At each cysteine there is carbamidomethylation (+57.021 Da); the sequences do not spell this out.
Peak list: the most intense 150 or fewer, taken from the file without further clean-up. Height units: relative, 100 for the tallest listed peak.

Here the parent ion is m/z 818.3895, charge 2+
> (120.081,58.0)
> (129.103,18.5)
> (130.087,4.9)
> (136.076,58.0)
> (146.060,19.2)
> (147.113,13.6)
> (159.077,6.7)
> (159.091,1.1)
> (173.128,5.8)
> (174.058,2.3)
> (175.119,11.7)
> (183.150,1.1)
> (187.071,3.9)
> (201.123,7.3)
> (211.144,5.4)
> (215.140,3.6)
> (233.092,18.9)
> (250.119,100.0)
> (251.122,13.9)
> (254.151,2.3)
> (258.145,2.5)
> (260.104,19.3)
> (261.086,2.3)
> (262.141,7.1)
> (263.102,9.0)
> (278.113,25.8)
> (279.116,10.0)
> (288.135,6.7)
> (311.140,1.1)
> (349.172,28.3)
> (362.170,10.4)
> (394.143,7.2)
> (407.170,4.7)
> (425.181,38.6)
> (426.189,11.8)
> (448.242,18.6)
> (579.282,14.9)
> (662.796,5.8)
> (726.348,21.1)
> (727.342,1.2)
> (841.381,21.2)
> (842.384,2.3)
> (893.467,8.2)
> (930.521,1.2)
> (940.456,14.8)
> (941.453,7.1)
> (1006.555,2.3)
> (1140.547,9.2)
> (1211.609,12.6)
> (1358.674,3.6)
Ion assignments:
* 120.081 = immonium F
* 129.103 = y1-H2O
* 130.087 = y1-NH3
* 136.076 = immonium Y
* 147.113 = y1
* 159.077 = int AS
* 173.128 = int SL-CO
* 201.123 = int SL
* 250.119 = a2
* 251.122 = int FM-CO
* 260.104 = b2-H2O
* 261.086 = b2-NH3
* 262.141 = y2
* 263.102 = int DF
* 278.113 = b2
* 279.116 = int FM
* 311.140 = int YF
* 349.172 = y3
* 362.170 = int VDF
* 394.143 = int DFM
* 407.170 = b3-H2O
* 425.181 = b3
* 426.189 = b3 isotope
* 448.242 = y4
* 579.282 = y5
* 726.348 = y6
* 841.381 = y7
* 842.384 = y7 isotope
* 940.456 = y8
* 941.453 = y8 isotope
* 1140.547 = y10
* 1211.609 = y11
* 1358.674 = y12
Sequence: NYFASLVDFMVSDK (confidence 99%)
Modifications: none | Chemical formula: C75H110N16O23S | Theoretical neutral mass: 1634.7650 Da | Mass error: -0.4 ppm | Bonds covered: 11 of 13 | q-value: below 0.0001 | Observed mass: 1634.764 Da | Order not shown by the fragments: N1-Y2, S5-L6

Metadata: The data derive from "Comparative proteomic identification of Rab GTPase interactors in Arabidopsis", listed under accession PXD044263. Sampled organism(s): Arabidopsis thaliana. Experimental condition: strain: Col-0; material: roots; treatment: naphthyl acetic acid; dose: 5 µM; time: 3 days after treatment (17 days growth); medium: 0.3x Murashige and Skoog, 1% sucrose, liquid; extract: anti-GFP co-immunoprecipitation of crosslinked microsomes. Digestion of the proteins employed trypsin. The mass spectrometer used for acquisition was Q Exactive.